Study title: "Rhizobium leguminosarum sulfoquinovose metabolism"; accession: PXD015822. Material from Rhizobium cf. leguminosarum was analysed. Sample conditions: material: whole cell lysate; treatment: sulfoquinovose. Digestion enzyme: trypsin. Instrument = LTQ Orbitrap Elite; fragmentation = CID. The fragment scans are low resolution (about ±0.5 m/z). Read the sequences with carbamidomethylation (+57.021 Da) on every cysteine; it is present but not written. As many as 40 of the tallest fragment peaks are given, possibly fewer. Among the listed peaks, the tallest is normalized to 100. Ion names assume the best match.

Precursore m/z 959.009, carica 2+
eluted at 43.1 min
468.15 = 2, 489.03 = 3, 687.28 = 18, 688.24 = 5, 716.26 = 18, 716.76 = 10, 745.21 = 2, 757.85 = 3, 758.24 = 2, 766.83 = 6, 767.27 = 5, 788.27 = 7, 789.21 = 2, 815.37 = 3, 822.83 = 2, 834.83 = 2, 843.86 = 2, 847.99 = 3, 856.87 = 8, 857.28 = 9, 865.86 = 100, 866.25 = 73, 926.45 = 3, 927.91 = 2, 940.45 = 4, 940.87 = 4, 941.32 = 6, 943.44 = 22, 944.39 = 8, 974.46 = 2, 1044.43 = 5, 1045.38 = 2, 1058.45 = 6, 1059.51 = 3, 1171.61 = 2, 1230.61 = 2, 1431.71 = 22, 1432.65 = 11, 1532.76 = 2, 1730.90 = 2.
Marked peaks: y7 = 687.28 | y8 = 815.37 | y9 = 943.44 | y10 = 1058.45 | y11 = 1171.61 | y13 = 1431.71 | y13^2 = 716.26 | y14 = 1532.76 | y14^2 = 766.83 | y16 = 1730.90 | y16^2 = 865.86 | b9 = 974.46 | b11 = 1230.61 | y9-NH3 = 926.45 | y14-H2O^2 = 757.85 | y16-H2O^2 = 856.87 | b5-H2O = 468.15 | y7+i = 688.24 | y9+i = 944.39 | y10+i = 1059.51 | y13+i = 1432.65
Sequence: SVPTTPYLDQKPGTSGLR (confidence 90%)
Mods: none
Chemical formula: C84H137N23O28
Calculated mass: 1916.0003 Da
Intensity explained: 63%
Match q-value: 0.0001
Neutral mass: 1916.003 Da
Order not fixed by the main ion series: S1-V2, P3-T4, P6-Y7, P12-R18